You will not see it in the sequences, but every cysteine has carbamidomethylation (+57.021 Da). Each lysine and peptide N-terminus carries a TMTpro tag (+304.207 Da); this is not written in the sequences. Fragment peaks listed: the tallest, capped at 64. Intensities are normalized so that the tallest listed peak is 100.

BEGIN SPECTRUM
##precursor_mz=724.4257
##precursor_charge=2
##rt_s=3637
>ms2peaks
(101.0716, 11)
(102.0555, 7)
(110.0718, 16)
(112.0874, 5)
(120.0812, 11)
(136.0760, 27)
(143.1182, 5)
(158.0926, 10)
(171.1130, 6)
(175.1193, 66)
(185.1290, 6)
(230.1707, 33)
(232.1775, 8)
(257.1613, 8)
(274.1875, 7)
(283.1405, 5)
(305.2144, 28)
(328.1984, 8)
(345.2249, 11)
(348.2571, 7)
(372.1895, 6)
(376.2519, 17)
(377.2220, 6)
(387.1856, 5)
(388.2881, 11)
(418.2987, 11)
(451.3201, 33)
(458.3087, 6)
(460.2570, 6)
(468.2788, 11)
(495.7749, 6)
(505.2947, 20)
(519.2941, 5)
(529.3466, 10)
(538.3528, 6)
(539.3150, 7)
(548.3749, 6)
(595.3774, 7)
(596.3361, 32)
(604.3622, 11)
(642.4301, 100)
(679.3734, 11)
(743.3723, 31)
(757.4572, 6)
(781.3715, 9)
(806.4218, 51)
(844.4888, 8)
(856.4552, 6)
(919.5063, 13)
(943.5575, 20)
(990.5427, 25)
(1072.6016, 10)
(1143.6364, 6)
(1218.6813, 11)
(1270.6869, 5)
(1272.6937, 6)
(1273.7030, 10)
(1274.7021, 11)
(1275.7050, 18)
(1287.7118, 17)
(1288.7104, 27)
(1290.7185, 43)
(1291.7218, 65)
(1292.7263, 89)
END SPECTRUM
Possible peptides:
#1 AEVSDIAIAVR, secure
Elemental formula: C57[13C]7H111N15[15N]2O20; Share of listed intensity explained: 42%; Cleavages seen: 10 of 10; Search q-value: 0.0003; Order not fixed by the main ion series: none
Peak labels: y(1) = 175.1193 | y(2) = 274.1875 | y(3) = 345.2249 | y(4) = 458.3087 | y(5) = 529.3466 | y(6) = 642.4301 | y(7) = 757.4572 | y(8) = 844.4888 | y(9) = 943.5575 | y(10) = 1072.6016 | b(1) = 376.2519 | b(2) = 505.2947 | b(3) = 604.3622 | b(5) = 806.4218 | b(6) = 919.5063 | b(7) = 990.5427 | y(1)-NH3 = 158.0926 | y(2)-NH3 = 257.1613 | y(3)-NH3 = 328.1984 | a(1) = 348.2571 | int(SDIA) = 387.1856 | immonium E = 102.0555 | immonium R-NH3 = 112.0874 | whole tag = 305.2144

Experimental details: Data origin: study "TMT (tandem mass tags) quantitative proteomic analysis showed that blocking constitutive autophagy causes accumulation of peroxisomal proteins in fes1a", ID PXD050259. This one is from Arabidopsis thaliana. Sample conditions: material: seedlings; medium: MS solid medium. The digestion used trypsin. Spectra were acquired by HCD fragmentation; the instrument was Q Exactive HF.